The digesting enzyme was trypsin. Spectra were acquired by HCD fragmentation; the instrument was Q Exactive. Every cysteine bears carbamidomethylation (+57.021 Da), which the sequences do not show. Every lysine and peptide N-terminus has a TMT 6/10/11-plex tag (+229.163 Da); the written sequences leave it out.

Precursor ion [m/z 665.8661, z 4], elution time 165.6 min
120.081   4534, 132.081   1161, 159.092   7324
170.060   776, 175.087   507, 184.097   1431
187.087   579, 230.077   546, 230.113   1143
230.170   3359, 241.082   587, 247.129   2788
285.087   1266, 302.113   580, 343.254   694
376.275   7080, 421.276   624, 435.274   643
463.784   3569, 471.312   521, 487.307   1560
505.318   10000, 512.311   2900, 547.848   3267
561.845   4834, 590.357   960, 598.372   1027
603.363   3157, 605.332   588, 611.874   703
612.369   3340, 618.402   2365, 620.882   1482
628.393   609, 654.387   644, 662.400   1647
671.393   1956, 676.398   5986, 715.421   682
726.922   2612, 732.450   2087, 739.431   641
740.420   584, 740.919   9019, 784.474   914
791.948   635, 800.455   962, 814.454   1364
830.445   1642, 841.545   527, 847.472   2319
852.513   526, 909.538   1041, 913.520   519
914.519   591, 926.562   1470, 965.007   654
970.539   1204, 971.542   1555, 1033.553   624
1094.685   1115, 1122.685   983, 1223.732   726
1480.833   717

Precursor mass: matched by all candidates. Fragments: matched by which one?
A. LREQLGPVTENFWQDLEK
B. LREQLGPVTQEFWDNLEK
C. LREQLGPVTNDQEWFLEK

Choice B, LREQLGPVTQEFWDNLEK. b and y ions matched to peaks: 13 for A, 21 for B and 13 for C.

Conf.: 99%
Marked peaks: 120.08 is immonium F, 159.09 is immonium W, 230.08 is internal-DN, 230.11 is internal-TQ, 230.17 is whole tag, 302.11 is internal-WD, 343.25 is b1, 376.28 is y1, 435.27 is b5++, 463.78 is b6++, 487.31 is y2-H2O, 505.32 is y2, 512.31 is b7++, 561.85 is b8++, 603.36 is b9-H2O++, 612.37 is b9++, 618.40 is y3, 628.39 is b3, 676.40 is b10++, 715.42 is y4-NH3, 732.45 is y4, 739.43 is b4-NH3, 740.92 is b11++, 814.45 is b12++, 830.45 is y5-NH3, 847.47 is y5, 852.51 is b5-NH3, 909.54 is b6-NH3, 926.56 is b6, 965.01 is b14++, 1033.55 is y6, 1094.69 is a8, 1122.69 is b8, 1223.73 is b9, 1480.83 is b11